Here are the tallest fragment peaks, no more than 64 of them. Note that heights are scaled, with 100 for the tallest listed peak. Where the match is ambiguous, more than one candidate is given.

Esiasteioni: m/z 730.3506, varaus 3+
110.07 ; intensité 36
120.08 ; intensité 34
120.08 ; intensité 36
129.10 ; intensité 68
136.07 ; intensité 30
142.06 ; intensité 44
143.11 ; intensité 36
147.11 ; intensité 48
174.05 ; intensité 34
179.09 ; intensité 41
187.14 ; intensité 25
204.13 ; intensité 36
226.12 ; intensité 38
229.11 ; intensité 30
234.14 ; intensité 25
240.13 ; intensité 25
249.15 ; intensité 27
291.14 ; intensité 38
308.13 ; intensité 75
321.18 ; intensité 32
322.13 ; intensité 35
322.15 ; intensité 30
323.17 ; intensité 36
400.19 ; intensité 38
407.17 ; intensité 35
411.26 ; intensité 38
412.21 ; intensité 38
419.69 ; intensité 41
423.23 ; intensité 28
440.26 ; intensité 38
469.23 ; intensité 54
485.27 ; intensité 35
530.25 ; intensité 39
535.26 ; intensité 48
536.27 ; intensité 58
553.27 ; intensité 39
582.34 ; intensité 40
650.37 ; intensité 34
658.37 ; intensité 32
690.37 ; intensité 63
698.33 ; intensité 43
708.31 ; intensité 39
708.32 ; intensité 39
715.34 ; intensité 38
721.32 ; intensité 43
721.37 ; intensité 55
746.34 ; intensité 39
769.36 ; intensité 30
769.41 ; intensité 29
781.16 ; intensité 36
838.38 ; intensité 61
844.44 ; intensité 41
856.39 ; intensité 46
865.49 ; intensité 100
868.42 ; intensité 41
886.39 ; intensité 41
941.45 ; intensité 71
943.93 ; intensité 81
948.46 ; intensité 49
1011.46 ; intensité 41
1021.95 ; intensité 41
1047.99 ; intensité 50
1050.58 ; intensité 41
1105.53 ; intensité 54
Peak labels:
- 400.19: y6^2
- 856.39: y7
- 746.34: y12^2
- 769.36: b13^2
- 943.93: b16^2
- 838.38: y7-H2O
- 419.69: y7-H2O^2
- 553.27: b5-NH3
- 120.08: immonium F
- 136.07: immonium Y
Match: ANERVQYRC(pam)AAGFEYGQR, 35%
Neutral mass: 2188.030 Da

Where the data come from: Cleavage enzyme: trypsin. Fragmentation: HCD.